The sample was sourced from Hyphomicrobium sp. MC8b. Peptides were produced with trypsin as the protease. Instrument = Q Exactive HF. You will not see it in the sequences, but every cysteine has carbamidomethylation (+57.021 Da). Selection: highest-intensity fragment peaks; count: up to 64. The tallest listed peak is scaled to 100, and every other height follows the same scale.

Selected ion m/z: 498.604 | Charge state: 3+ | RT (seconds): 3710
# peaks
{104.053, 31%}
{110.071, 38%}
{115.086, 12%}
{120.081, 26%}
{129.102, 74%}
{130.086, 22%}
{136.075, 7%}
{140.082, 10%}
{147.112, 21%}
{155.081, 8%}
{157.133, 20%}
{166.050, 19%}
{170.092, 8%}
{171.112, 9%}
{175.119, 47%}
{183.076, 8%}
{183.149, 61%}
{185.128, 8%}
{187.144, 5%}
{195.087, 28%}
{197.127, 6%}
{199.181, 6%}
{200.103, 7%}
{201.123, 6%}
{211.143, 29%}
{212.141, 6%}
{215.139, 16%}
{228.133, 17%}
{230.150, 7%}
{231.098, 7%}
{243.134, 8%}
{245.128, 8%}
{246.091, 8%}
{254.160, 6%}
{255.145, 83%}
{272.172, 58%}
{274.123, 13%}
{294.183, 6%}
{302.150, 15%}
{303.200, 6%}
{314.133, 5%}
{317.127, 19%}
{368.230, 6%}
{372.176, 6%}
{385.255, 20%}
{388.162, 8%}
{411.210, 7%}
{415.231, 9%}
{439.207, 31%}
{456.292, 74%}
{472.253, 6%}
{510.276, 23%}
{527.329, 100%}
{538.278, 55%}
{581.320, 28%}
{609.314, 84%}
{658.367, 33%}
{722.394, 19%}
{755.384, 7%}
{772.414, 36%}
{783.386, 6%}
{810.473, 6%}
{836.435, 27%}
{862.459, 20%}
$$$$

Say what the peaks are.
175.119: y1, 272.172: y2, 385.255: y3, 456.292: y4, 527.329: y5, 658.367: y6, 772.414: y7, 195.087: b2, 439.207: b4, 538.278: b5, 609.314: b6, 722.394: b7, 836.435: b8, 254.160: y2-H2O, 255.145: y2-NH3, 368.230: y3-NH3, 755.384: y7-NH3, 581.320: a6, 155.081: int GP, 157.133: int AI-CO, 171.112: int VA, 183.149: int IP-CO, 185.128: int AI, 211.143: int IP, 228.133: int IN, 245.128: int PF, 246.091: int NM, 274.123: int MAA, 302.150: int GPF, 317.127: int NMA, 388.162: int NMAA, 415.231: int PFVA, 104.053: imm. M, 110.071: imm. H, 120.081: imm. F

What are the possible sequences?
HGPFVAINMAAIPR [0.90]

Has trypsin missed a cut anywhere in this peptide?
No missed cleavages.

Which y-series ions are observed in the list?
y1, y2, y3, y4, y5, y6 and y7.

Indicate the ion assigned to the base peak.
m/z 527.329 is due to y5, that is, the last 5 residues (AAIPR), charge 1+.

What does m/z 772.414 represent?
m/z 772.414 represents y7, namely the last 7 residues (NMAAIPR), charge 1+.